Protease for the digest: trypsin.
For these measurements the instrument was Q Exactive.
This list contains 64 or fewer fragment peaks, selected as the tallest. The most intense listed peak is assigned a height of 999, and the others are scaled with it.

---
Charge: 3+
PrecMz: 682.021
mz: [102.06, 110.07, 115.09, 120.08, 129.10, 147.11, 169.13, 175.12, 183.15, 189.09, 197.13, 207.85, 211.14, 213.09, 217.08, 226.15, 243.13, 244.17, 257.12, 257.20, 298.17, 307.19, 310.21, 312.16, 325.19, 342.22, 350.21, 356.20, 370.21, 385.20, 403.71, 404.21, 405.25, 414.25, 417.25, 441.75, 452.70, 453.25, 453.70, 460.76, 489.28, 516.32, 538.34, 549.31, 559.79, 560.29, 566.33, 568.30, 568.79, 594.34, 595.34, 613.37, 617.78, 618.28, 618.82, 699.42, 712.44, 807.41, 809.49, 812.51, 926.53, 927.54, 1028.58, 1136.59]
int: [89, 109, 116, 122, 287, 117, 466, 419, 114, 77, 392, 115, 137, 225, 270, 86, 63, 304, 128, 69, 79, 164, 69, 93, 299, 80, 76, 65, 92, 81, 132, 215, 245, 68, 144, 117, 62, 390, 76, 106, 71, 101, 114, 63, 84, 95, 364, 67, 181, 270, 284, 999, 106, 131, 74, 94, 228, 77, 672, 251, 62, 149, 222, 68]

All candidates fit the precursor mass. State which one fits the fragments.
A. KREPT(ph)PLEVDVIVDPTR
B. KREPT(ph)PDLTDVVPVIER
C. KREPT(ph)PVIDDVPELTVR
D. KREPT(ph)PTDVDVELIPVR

Candidate B, KREPT(ph)PDLTDVVPVIER. Matches among the b and y ions: 2 for A, 9 for B, 2 for C and 2 for D.

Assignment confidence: very strong
Ion assignments: y5 613.37 | y1 175.12 | b5-H3PO4 594.34 | y6 712.44 | y5++ 307.19 | y3 417.25 | b7-H3PO4++ 403.71 | y4 516.32 | Imm-E 102.06 | internal PVI 310.21 | b3 414.25 | b10-H3PO4++ 568.30 | y8 926.53 | b7++ 452.70